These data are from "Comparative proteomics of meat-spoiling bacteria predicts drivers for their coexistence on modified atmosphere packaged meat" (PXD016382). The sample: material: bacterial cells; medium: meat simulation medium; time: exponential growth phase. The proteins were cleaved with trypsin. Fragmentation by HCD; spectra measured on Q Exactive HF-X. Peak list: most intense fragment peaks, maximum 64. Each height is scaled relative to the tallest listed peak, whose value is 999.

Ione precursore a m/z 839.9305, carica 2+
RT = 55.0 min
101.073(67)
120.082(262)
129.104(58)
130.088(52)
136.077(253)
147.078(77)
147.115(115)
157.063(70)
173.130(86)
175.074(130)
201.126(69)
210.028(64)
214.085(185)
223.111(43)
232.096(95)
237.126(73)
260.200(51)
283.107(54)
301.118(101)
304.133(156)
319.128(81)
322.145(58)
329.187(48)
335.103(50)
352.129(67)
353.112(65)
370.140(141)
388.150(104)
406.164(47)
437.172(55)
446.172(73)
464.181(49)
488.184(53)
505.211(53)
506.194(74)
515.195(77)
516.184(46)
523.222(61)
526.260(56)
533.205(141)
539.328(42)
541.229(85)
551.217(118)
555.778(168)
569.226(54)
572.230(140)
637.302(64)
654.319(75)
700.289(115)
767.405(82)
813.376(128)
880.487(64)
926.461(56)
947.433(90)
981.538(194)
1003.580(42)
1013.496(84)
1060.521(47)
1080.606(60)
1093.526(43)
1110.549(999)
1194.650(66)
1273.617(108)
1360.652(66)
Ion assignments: {"120.08": "immonium F", "136.08": "immonium Y", "981.54": "y8", "304.13": "b3-H2O", "175.07": "b2", "147.12": "y1", "767.41": "y6", "147.08": "a2", "654.32": "y5", "157.06": "b2-H2O", "101.07": "immonium Q", "1194.65": "y10", "880.49": "y7", "1080.61": "y9", "322.15": "b3", "129.10": "y1-H2O", "526.26": "y4", "130.09": "y1-NH3"}
Leading candidate: SSFYNVTLIQDYTK, probability 0.99
PTMs: none | Calculated monoisotopic mass: 1677.8250 Da | Mass error: +12.8 ppm | Backbone bonds with an ion: 10 of 13 | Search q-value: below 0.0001 | Precursor neutral mass: 1677.846 Da | Order not shown by the fragments: D11-T13